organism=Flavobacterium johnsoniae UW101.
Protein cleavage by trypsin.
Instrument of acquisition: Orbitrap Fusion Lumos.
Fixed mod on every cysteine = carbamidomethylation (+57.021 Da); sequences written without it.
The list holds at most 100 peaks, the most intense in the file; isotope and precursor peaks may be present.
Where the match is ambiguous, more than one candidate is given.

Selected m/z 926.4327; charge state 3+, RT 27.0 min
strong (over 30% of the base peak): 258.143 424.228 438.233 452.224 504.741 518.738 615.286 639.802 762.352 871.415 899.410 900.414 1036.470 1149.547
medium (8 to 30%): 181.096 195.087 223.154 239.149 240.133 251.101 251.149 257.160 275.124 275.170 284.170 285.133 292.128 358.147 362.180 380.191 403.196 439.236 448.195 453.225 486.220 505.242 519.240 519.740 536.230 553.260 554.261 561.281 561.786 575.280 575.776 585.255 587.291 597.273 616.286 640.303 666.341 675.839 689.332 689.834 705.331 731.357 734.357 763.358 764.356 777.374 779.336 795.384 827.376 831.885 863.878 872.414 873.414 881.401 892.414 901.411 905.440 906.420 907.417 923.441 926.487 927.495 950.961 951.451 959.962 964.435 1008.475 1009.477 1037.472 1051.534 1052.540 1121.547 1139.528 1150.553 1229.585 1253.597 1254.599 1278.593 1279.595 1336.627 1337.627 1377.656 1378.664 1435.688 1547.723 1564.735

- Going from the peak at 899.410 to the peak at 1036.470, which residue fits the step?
  Peak-to-peak difference 137.060; matches histidine (H), residue mass 137.059.

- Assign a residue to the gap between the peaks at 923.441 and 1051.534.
  Spacing 128.093 -> lysine (K), residue mass 128.095.

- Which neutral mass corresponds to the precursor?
  Using (m/z − 1.00728) × 3, the mass is 2776.276 Da.

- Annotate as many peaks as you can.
  y2: 275.17
y3: 438.23
y4: 553.26
y5: 666.34
y6: 795.38
y7: 923.44
y8: 1051.53
y10: 1253.60
y14++: 871.42
y16++: 1008.48
b3: 258.14
b5: 452.22
b6: 615.29
b7: 762.35
b8: 899.41
b9: 1036.47
b9++: 518.74
b10: 1149.55
b10++: 575.28
b11: 1278.59
b11++: 639.80
b12: 1377.66
b12++: 689.33
b15++: 863.88
y2-H2O: 257.16
y4-NH3: 536.23
y6-H2O: 777.37
y7-H2O: 905.44
y7-NH3: 906.42
y13-CH4SO: 1564.74
y22-H2O++: 1336.63
b3-H2O: 240.13
b6-H2O: 597.27
b8-H2O: 881.40
b14-CH4SO: 1547.72
a5: 424.23
a6: 587.29
a7: 734.36
int GH: 195.09
int HI-CO: 223.15
int HI: 251.15
int HH: 275.12
int FH: 285.13
int YQ: 292.13
int GHY: 358.15
int HIE-H2O: 362.18
int HIE: 380.19
int HYF: 448.20
int QEID: 486.22
int HYFH: 585.26
y3 M+1: 439.24
b5 M+1: 453.23
b9++ M+1: 519.24
b9++ M+2: 519.74
y4 M+1: 554.26
b6 M+1: 616.29
b11++ M+1: 640.30
b12++ M+1: 689.83
b7 M+1: 763.36
b7 M+2: 764.36
b8 M+1: 900.41
b8 M+2: 901.41
y7-NH3 M+1: 907.42
b9 M+1: 1037.47
y8 M+1: 1052.54
b10 M+1: 1150.55
y10 M+1: 1254.60
b11 M+1: 1279.60
b12 M+1: 1378.66

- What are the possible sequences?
  SGLGHYFHHIEVM(ox)SDKQEIDYQK
P(correct): 0.99

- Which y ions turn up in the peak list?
  y2, y3, y4, y5, y6, y7, y8, y10, y14 and y16.

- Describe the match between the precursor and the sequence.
  The calculated value is m/z 926.4378, and the resulting error is -5.5 ppm.

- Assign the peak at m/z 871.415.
  The ion y14++ gives the peak at m/z 871.415; it corresponds to the last 14 residues (IEVMSDKQEIDYQK), charge 2+.